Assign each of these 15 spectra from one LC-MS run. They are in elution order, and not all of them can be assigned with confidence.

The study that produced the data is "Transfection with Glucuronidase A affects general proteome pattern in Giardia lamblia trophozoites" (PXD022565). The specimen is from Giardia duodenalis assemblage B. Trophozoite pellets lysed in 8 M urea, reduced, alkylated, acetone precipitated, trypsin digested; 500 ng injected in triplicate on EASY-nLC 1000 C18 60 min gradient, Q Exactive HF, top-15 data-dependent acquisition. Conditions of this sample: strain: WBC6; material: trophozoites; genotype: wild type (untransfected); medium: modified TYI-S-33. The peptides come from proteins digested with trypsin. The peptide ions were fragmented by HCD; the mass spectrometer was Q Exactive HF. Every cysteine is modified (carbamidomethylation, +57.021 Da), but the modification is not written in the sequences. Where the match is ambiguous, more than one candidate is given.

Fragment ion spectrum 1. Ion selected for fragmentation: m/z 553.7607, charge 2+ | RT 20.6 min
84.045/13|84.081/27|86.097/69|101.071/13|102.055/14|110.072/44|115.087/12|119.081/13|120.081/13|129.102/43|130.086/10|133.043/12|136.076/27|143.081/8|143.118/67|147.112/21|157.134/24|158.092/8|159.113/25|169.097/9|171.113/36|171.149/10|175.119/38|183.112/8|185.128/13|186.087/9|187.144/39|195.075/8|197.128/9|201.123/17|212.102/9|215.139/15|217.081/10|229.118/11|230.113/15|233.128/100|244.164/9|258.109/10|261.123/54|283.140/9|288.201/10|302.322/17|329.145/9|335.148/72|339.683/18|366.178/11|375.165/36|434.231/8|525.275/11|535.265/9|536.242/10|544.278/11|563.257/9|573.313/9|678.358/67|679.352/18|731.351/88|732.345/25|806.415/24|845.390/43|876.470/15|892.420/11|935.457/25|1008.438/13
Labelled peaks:
86.10 → imm L/I
133.04 → imm C(cam)
136.08 → imm Y
158.09 → y1-NH3
175.12 → y1
233.13 → a2
261.12 → b2
283.14 → internal NPA
335.15 → y2
366.18 → y6^2
375.17 → b3
563.26 → y4
731.35 → y6
845.39 → y7
1008.44 → y8
Candidate: PYNPALDCR at M+1
ID confidence: almost certain, 99%
Close rivals: none in contention
Modifications: only the fixed ones
Elemental formula: C47H72N14O15S
Calculated mass: 1104.5022 Da
Order not fixed by the main ion series: P4-A5, L6-D7

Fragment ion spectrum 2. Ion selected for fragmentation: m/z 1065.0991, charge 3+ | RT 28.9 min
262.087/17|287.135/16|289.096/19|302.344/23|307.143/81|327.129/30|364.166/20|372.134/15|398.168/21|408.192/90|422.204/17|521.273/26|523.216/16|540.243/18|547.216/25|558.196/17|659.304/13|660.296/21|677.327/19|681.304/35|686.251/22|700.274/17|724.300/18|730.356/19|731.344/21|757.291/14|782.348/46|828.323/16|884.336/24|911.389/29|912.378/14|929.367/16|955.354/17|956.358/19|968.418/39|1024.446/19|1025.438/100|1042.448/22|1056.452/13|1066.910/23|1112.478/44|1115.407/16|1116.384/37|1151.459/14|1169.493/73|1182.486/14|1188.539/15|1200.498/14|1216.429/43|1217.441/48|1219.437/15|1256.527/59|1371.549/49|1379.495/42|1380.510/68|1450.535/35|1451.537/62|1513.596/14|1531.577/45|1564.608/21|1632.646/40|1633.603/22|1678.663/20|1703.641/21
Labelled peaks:
262.09 → internal TC
287.14 → internal GTAG
289.10 → internal CQ
307.14 → y2
327.13 → internal PDN
398.17 → internal APDN
408.19 → y3
521.27 → y4
523.22 → b6-NH3
540.24 → b6
558.20 → internal PDNAC
681.30 → y5
686.25 → internal PDNACQ
700.27 → b7
757.29 → y14-H2O^2
782.35 → y6
828.32 → b8
911.39 → y7
929.37 → b9
968.42 → y8
1024.45 → b10-H2O
1025.44 → y9
1042.45 → b10
1066.91 → y21-NH3^2
1112.48 → y10
1169.49 → y11
1182.49 → y23^2
1256.53 → y12
1371.55 → y13
1513.60 → y14-H2O
1531.58 → y14
1632.65 → y15
1703.64 → y16
Candidate: AAPDNACQTLGTAGCATCDSGSGGETCLTCK at M+2
ID confidence: almost certain, 99%
Close rivals: none in contention
Modifications: only the fixed ones
Elemental formula: C121H199N39O52S5
Calculated mass: 3190.2730 Da
Order not fixed by the main ion series: A1-A6, G11-C15, C30-K31

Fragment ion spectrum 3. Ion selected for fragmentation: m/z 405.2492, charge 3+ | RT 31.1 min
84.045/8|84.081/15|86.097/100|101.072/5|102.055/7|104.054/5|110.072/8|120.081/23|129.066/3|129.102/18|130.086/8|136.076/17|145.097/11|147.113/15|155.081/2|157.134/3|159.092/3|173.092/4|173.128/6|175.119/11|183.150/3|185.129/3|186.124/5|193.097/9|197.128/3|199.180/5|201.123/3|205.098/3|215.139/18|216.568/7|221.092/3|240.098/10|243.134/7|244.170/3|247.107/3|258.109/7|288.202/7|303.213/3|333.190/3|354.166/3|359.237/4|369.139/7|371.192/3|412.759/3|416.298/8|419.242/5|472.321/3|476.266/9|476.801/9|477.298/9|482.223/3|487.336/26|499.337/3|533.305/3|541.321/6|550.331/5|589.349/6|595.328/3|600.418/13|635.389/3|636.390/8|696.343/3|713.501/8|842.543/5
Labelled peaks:
84.05 → imm E-H2O
84.08 → imm K-NH3
86.10 → imm L/I
101.07 → imm Q
102.06 → imm E
129.10 → y1-H2O
130.09 → y1-NH3
147.11 → y1
157.13 → internal LA-CO
185.13 → internal LA
215.14 → a2
240.10 → internal EQ-H2O
243.13 → b2
244.17 → y4^2
258.11 → internal EQ
303.21 → y2
354.17 → b3-NH3
371.19 → b3
416.30 → y3
476.80 → y8-H2O^2
477.30 → y8-H2O^2 13C
482.22 → b4-H2O
487.34 → y4
541.32 → y9-H2O^2
550.33 → y9^2
600.42 → y5
713.50 → y6
842.54 → y7
Candidate: LEQELLALRK at M+1
ID confidence: almost certain, 99%
Close rivals: none in contention
Modifications: none
Elemental formula: C54H97N15O16
Calculated mass: 1211.7238 Da
Order not fixed by the main ion series: none

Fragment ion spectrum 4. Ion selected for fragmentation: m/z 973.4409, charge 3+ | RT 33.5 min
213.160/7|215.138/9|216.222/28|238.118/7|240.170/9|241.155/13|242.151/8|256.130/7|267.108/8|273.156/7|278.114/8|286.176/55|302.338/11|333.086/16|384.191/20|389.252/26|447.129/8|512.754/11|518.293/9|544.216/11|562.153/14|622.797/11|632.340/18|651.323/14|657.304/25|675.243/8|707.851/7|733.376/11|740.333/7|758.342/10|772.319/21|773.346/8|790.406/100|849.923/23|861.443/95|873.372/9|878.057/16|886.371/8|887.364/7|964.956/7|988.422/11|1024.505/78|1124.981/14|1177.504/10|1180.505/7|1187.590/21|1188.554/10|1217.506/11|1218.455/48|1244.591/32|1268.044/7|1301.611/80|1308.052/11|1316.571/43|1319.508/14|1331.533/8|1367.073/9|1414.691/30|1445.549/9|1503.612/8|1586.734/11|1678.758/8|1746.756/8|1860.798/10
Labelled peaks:
215.14 → internal LT
238.12 → internal PTG-H2O
256.13 → internal PTG
278.11 → internal GGY
286.18 → b3
333.09 → internal CGD
389.25 → y4
447.13 → internal DNCG
512.75 → y10^2
518.29 → y5
544.22 → internal PTGQC
622.80 → y12^2
632.34 → y6
657.30 → internal PTGQCI
707.85 → y14^2
733.38 → y7
790.41 → y8
861.44 → y9
988.42 → y19^2
1024.51 → y10
1124.98 → y21^2
1180.51 → y22-NH3^2
1217.51 → y23^2
1244.59 → y12
1268.04 → y24^2
1301.61 → y13
1308.05 → y25-NH3^2
1316.57 → y25^2
1367.07 → y26^2
1414.69 → y14
1503.61 → b14
1586.73 → y16
1746.76 → y17
1860.80 → y18
Candidate: ALTPTGQCIDNCGDLGGYYAGTNEGGKK at M+1
ID confidence: almost certain, 99%
Close rivals: none in contention
Modifications: only the fixed ones
Elemental formula: C121H189N35O45S2
Calculated mass: 2916.3018 Da
Order not fixed by the main ion series: A1-L2, G6-Q7, C8-I9, G13-D14, G17-Y18, G25-K28

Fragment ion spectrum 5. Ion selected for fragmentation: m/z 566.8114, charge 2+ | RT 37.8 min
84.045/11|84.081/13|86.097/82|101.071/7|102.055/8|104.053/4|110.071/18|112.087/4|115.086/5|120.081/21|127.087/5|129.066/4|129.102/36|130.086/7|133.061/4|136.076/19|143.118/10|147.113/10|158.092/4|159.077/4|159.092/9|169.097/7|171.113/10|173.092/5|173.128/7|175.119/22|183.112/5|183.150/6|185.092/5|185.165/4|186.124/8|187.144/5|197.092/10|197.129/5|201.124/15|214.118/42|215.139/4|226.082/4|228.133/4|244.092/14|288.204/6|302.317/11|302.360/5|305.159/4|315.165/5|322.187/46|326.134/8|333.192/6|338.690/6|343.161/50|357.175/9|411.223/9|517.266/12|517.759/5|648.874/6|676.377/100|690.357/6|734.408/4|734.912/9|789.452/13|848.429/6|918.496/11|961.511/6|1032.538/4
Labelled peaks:
84.05 → imm E-H2O
86.10 → imm L/I
102.06 → imm E
112.09 → imm R-NH3
120.08 → imm F
143.12 → internal GI-CO
158.09 → y1-NH3
171.11 → internal GI
175.12 → y1
185.09 → internal PS
186.12 → a2
197.09 → b2-NH3
214.12 → b2
226.08 → internal NE-H2O
244.09 → internal NE
288.20 → y2
315.17 → a3
326.13 → b3-NH3
338.69 → y6^2
343.16 → b3
357.18 → internal NEI
676.38 → y6
789.45 → y7
918.50 → y8
1032.54 → y9
Candidate: VNEIPSFGIR at M+1
ID confidence: almost certain, 99%
Close rivals: none in contention
Modifications: none
Elemental formula: C51H82N14O15
Calculated mass: 1130.6084 Da
Order not fixed by the main ion series: P5-G8

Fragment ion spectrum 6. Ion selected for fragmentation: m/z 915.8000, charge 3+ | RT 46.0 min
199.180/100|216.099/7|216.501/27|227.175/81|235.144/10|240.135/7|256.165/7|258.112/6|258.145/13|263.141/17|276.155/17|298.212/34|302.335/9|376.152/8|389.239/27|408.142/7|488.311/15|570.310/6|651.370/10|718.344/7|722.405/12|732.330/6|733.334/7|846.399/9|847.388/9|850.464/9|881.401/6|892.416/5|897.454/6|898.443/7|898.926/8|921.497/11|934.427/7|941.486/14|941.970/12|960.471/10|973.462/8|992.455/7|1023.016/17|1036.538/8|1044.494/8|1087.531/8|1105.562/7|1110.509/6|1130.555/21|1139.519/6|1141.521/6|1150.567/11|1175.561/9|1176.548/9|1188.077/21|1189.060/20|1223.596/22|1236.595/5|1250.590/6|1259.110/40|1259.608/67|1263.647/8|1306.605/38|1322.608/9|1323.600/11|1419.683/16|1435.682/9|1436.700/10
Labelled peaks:
199.18 → a2
216.10 → internal SQ
227.18 → b2
235.14 → internal YV-CO
256.17 → internal LAA
258.15 → y2-H2O
263.14 → internal YV
276.16 → y2
298.21 → b3
389.24 → y3
488.31 → y4
651.37 → y5
722.41 → y6
850.46 → y7
921.50 → y8
941.49 → y16^2
1023.02 → y17^2
1036.54 → y9
1087.53 → b10-H2O
1105.56 → b10
1130.56 → y19^2
1150.57 → y10
1188.08 → y20^2
1223.60 → y21^2
1250.59 → y22-NH3^2
1259.11 → y22^2
1259.61 → y22^2 13C
Candidate: LLAADSQYSRPFLMNDAQAYVIEK at M+2
ID confidence: almost certain, 99%
Close rivals: none in contention
Modifications: none
Elemental formula: C123H191N31O38S
Calculated mass: 2742.3687 Da
Order not fixed by the main ion series: S6-Q7, S9-R10, P11-M14, E23-K24

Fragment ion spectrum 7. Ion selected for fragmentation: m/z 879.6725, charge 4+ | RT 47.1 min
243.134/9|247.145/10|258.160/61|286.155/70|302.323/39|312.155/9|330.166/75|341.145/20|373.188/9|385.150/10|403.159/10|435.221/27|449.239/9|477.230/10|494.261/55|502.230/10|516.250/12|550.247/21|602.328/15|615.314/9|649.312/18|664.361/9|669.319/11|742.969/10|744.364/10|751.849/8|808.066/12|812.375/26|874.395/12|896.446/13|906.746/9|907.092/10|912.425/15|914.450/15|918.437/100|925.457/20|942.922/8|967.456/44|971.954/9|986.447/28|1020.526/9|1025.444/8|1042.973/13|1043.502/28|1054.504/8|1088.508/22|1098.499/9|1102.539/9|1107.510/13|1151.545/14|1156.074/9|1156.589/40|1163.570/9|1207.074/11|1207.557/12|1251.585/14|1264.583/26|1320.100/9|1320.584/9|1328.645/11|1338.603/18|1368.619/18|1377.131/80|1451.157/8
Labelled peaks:
243.13 → internal EL
258.16 → a2
286.16 → b2
312.16 → internal SEL-H2O
330.17 → internal SEL
341.15 → internal PQD
373.19 → b3
385.15 → internal WSE-H2O
403.16 → internal WSE
435.22 → y4
502.23 → b4
550.25 → y5
615.31 → b5
649.31 → y6
669.32 → internal PQDSLQ
744.36 → b6-H2O
812.38 → y7
874.40 → y15^2
918.44 → y24^3
925.46 → y8
942.92 → y16^2
967.46 → y25^3
986.45 → y17^2
1042.97 → y18^2
1088.51 → y9
1098.50 → y19-NH3^2
1102.54 → b9
1163.57 → y20^2
1207.07 → y21^2
1251.59 → y10
1264.58 → y22^2
1320.10 → y23-NH3^2
1338.60 → y11
1368.62 → y24-NH3^2
1377.13 → y24^2
Candidate: VWSELFPQDSLQISHSQGHSYYLYVDNSSK at M+1
ID confidence: almost certain, 99%
Close rivals: none in contention
Modifications: none
Elemental formula: C159H228N40O51
Calculated mass: 3513.6477 Da
Order not fixed by the main ion series: V1-W2, P7-Q8, L11-Q12, S16-H19, N27-K30

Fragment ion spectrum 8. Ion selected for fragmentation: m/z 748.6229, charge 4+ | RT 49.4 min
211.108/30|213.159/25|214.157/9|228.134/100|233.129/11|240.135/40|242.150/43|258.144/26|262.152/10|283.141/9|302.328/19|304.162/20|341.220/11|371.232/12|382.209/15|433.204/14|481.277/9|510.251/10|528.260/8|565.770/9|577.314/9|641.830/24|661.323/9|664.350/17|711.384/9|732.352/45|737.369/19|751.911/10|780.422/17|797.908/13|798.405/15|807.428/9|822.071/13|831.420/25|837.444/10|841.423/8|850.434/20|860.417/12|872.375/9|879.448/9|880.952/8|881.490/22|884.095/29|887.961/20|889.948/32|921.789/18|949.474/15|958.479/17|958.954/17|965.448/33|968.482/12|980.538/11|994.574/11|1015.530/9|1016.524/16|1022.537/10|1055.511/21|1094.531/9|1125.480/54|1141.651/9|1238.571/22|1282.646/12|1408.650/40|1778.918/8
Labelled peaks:
211.11 → b2-NH3
214.16 → internal QI-CO
228.13 → b2
242.15 → internal QI
304.16 → y2
341.22 → b3
433.20 → y3
510.25 → b5-NH3
528.26 → y9^2
732.35 → y6
797.91 → y14^2
798.41 → y14^2 13C
822.07 → y22^3
831.42 → y7
841.42 → y15^2
860.42 → y23^3
880.95 → y16-H2O^2
884.10 → y24^3
889.95 → y16^2
921.79 → y25^3
949.47 → y17-H2O^2
958.48 → y17^2
968.48 → y8
1055.51 → y9
Candidate: VQIADGCAFIHPSPLDTISHVALDEER at M+1
ID confidence: almost certain, 99%
Close rivals: none in contention
Modifications: only the fixed ones
Elemental formula: C130H204N36O43S
Calculated mass: 2989.4604 Da
Order not fixed by the main ion series: V1-Q2, G6-I10, P14-I18, A22-D24, E26-R27

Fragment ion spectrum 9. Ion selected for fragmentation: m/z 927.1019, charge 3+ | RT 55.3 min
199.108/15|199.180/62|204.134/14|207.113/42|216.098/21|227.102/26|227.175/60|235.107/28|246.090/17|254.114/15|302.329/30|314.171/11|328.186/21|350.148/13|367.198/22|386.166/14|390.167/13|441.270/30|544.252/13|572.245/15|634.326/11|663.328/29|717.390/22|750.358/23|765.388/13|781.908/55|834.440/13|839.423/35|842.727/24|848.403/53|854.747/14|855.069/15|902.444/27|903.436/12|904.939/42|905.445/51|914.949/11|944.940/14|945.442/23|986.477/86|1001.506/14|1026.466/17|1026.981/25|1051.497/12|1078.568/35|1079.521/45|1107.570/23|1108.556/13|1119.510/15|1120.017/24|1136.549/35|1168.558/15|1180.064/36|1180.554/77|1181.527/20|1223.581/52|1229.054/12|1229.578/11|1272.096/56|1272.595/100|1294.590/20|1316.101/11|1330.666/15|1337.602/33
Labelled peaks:
207.11 → a2
235.11 → b2
386.17 → internal PSSN
572.25 → internal PSSNW
663.33 → y5
717.39 → y12^2
750.36 → y6
781.91 → y13^2
839.42 → y14^2
848.40 → y21^3
904.94 → y15^2
905.45 → y15^2 13C
986.48 → y16^2
1079.52 → y17^2
1107.57 → y9
1136.55 → y18^2
1180.06 → y19^2
1223.58 → y20^2
1272.10 → y21^2
1272.60 → y21^2 13C
Candidate: FSPSSNWYMDEGRLPFLSPMPYR at M+2
ID confidence: almost certain, 99%
Close rivals: none in contention
Modifications: none
Elemental formula: C128H181N31O35S2
Calculated mass: 2776.2778 Da
Order not fixed by the main ion series: F1-S2, G12-L14, P15-L17, P19-R23

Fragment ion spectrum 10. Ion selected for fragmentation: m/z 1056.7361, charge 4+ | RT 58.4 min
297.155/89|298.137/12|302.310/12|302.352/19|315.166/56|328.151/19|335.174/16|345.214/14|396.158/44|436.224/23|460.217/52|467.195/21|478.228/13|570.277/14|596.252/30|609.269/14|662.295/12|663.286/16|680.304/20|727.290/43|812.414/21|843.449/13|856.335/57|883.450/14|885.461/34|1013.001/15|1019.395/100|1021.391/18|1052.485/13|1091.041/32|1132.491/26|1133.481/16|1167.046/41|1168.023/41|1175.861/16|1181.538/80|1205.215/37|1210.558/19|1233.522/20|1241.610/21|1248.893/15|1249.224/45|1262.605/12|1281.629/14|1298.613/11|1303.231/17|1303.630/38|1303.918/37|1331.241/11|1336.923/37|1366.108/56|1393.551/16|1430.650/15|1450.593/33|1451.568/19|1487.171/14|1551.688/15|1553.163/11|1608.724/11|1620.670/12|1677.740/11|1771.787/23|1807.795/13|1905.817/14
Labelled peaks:
297.16 → b3-H2O
298.14 → b3-NH3
315.17 → b3
328.15 → internal PET
335.17 → y3
396.16 → internal TYM
436.22 → y4
460.22 → b4-H2O
467.20 → internal TYMA
478.23 → b4
570.28 → internal PETIE
596.25 → y5
609.27 → b5
662.30 → b6-H2O
663.29 → b6-NH3
680.30 → b6
727.29 → y6
856.34 → y7
1019.40 → y8
1132.49 → y9
1167.05 → y20^2
1181.54 → y30^3
1205.22 → y31^3
1233.52 → y10
1248.89 → y32^3
1249.22 → y32^3 13C
1303.23 → y33^3
1336.92 → y34^3
1366.11 → y23^2
1393.55 → y11
1450.59 → y12
1487.17 → y25^2
1551.69 → y26^2
1620.67 → y14
1771.79 → y30^2
1905.82 → y16
Candidate: NVTYMAPETIENKPWDGRVDVWGIGCTLYEMCTGMK at M+2
ID confidence: highly likely, 90%
Close rivals: NVTYMAPETIEN(deam)KPWDGRVDVWGIGCTLYEMCTGMK at M+1 [less likely, 5%]
Modifications: only the fixed ones
Elemental formula: C184H281N47O57S5
Calculated mass: 4220.9138 Da
Order not fixed by the main ion series: N1-V2, P7-I10, N12-K13, P14-D16, G17-D20, V21-W22, G23-I24, G34-K36

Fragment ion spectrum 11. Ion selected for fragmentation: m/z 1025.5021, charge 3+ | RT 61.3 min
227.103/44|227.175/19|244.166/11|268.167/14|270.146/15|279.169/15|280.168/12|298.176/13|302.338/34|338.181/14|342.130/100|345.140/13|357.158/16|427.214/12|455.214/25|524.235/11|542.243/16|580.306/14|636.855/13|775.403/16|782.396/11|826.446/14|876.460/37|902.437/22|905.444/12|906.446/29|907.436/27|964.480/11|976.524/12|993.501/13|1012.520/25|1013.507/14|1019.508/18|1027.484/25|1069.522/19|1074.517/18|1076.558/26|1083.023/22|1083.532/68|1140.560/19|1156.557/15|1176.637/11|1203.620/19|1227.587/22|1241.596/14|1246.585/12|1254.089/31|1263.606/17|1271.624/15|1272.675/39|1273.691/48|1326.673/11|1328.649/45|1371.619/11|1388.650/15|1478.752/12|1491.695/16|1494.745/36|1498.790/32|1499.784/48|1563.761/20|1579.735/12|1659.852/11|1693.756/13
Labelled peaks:
227.10 → b2-NH3
279.17 → y2
902.44 → b8
907.44 → y8
1074.52 → b19-NH3^2
1083.02 → b19^2
1083.53 → b19^2 13C
1263.61 → y11
1388.65 → b25-NH3^2
Candidate: DKQSMQAITDKFNVTTENLPEDLSSLF at M+3
ID confidence: less likely, 30%
Close rivals: DKQSMQAITDKFN(deam)VTTENLPEDLSSLF at M+2 [less likely, 25%]

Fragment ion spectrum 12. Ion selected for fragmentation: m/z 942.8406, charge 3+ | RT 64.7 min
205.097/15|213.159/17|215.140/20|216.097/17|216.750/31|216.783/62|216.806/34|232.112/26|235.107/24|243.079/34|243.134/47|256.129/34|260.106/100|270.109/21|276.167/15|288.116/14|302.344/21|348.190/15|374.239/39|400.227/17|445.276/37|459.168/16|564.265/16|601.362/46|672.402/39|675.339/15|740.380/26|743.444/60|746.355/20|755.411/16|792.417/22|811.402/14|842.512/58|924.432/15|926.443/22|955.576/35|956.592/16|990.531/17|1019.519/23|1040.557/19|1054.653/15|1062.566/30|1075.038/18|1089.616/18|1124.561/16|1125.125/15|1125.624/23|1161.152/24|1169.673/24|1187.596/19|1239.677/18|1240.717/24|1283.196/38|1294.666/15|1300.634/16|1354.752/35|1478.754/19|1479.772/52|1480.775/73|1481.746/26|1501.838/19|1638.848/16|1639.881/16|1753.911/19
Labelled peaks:
213.16 → internal VL
232.11 → a2
260.11 → b2
374.24 → y4
445.28 → y5
601.36 → y7
672.40 → y8
743.44 → y9
746.36 → b8
842.51 → y10
926.44 → b18-H2O^2
955.58 → y11
990.53 → y20^2
1054.65 → y12
1089.62 → y22^2
1125.13 → y23^2
1125.62 → y23^2 13C
1169.67 → y13
1239.68 → y26^2
1240.72 → y14
1283.20 → y27^2
1354.75 → y15
1501.84 → y16
1753.91 → y18
Candidate: VCSGTAAVVLLDHFNADVIVAAGVAGGLK at M+2
ID confidence: almost certain, 99%
Close rivals: none in contention
Modifications: only the fixed ones
Elemental formula: C125H206N34O38S
Calculated mass: 2823.4953 Da
Order not fixed by the main ion series: V1-C2, G4-A6, D12-H13, G23-V24, G26-K29

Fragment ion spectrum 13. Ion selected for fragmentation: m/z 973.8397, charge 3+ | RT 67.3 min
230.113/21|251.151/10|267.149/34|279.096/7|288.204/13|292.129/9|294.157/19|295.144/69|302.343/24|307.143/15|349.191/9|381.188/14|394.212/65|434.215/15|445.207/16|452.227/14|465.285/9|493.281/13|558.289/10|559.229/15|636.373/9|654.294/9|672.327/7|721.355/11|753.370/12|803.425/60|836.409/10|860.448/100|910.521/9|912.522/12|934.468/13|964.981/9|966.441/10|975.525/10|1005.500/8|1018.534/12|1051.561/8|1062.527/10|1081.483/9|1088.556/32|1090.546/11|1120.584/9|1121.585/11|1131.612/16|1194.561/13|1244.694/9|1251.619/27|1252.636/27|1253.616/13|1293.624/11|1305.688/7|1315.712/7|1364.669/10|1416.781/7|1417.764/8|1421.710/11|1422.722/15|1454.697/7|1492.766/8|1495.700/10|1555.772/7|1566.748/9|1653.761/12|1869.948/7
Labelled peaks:
267.15 → a2
279.10 → internal YD
288.20 → y2
295.14 → b2
394.21 → b3
445.21 → internal PAFE
465.29 → a4
493.28 → b4
558.29 → internal PAFEI
721.36 → internal PAFEIY
803.43 → y7
860.45 → y8
1088.56 → y10
1251.62 → y11
1252.64 → b11-H2O
1492.77 → y14
Candidate: FFVVPAFEIYGGVAGLYDLGPSTTELR at M+1
ID confidence: highly likely, 90%
Close rivals: none in contention
Modifications: none
Elemental formula: C139H204N30O39
Calculated mass: 2917.4902 Da
Order not fixed by the main ion series: P5-V13, A14-L16, D18-L19, P21-E25, L26-R27

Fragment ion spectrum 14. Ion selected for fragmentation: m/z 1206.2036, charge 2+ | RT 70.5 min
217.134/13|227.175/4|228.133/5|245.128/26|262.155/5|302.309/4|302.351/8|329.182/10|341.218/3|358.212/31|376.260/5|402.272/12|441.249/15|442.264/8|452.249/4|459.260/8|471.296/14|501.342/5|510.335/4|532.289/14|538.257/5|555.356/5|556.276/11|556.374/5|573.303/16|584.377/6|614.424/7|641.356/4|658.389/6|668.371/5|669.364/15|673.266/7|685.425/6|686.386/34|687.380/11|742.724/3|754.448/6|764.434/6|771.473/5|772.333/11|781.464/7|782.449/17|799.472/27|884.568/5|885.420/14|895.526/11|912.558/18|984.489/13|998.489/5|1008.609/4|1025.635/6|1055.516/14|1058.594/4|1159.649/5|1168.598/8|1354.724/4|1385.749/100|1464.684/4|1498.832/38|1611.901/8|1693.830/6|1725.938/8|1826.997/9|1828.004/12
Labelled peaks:
217.13 → internal PF-CO
227.18 → b2
228.13 → internal NI
245.13 → internal PF
329.18 → internal LTN
341.22 → internal NII
358.21 → internal LPF
402.27 → y4
442.26 → internal LTNI
459.26 → internal PFLT
471.30 → b4
501.34 → y5
573.30 → internal PFLTN
584.38 → b5
614.42 → y6
673.27 → internal PETSEE
685.43 → b6
686.39 → internal PFLTNI
771.47 → a7
781.46 → b7-H2O
782.45 → b7-NH3
799.47 → b7
895.53 → b8-NH3
912.56 → b8
1008.61 → b9-NH3
1025.64 → b9
1058.59 → y10
1159.65 → y11
1385.75 → y13
1498.83 → y14
1611.90 → y15
1725.94 → y16
1827.00 → y17
1828.00 → y17 13C
Candidate: LLPFLTNIIPETSEEVLVALAK at M+1
ID confidence: almost certain, 99%
Close rivals: none in contention
Modifications: none
Elemental formula: C113H188N24O33
Calculated mass: 2409.3771 Da
Order not fixed by the main ion series: P3-F4, P10-E11, S13-V16, A19-K22

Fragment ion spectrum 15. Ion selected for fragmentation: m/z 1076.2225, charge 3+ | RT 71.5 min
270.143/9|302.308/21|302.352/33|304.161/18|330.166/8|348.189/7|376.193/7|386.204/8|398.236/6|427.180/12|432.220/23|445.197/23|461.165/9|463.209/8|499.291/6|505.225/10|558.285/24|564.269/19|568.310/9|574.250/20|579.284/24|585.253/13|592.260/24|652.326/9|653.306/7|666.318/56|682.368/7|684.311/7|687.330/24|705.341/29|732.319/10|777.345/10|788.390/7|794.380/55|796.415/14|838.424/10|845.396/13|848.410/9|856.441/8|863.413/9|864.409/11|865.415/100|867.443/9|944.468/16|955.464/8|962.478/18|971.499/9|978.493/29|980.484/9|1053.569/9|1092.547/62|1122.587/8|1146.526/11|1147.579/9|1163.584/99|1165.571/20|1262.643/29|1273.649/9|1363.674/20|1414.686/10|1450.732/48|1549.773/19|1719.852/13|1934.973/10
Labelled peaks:
304.16 → y2
330.17 → b3
348.19 → internal FIS
386.20 → internal AVNT
427.18 → b4-H2O
432.22 → y3
445.20 → b4
505.23 → internal LEDF
564.27 → a5
574.25 → b5-H2O
579.28 → y4
592.26 → b5
666.32 → y5
687.33 → b6-H2O
705.34 → b6
777.35 → y6-NH3
794.38 → y6
845.40 → b8-H2O
863.41 → b8
864.41 → b8 13C
865.42 → y7
944.47 → b9-H2O
962.48 → b9
978.49 → y8
1092.55 → y9
1163.58 → y10
1262.64 → y11
1273.65 → b12-NH3
1363.67 → y12
1450.73 → y13
1549.77 → y14
1934.97 → y18
Candidate: SLEDFISAVNTLNTGLVSTVANLAQSFQER at M+2
ID confidence: almost certain, 98%
Close rivals: none in contention
Modifications: none
Elemental formula: C140H226N38O49
Calculated mass: 3223.6361 Da
Order not fixed by the main ion series: S1-E3, S7-A8, N10-L12, N13-L16, E29-R30